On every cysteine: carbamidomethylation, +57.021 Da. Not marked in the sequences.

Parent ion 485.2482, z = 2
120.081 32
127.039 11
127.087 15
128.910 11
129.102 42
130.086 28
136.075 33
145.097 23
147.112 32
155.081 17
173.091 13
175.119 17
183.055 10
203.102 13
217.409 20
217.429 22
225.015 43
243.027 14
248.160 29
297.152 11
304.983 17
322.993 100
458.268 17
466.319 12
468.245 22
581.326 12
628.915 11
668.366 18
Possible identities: {"ATESLGYTK": "almost certain, 99%"}
Modifications: none
Molecular formula: C42H68N10O16
Monoisotopic mass: 968.4815 Da
Mass error: +0.4 ppm
Bond coverage: 6 of 8
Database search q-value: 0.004
Protein: NADH-cytochrome b5 reductase 1 (cbr1, Q4X0B5)
Residues: 287-295
Observed mass: 968.482 Da
Stretches of unproven order: A1-T2, G6-Y7
Annotated peaks:
129.10: y1-H2O
136.08: immonium Y
147.11: y1
248.16: y2
130.09: y1-NH3
145.10: a2
468.25: y4
668.37: y6
155.08: b2-H2O
173.09: b2
581.33: y5

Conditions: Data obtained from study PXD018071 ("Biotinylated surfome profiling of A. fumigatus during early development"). Sample organism: Aspergillus fumigatus CEA10. The sample: strain: CEA10; extract: SDS buffer extract. The protease here was trypsin. Recorded on Q Exactive HF.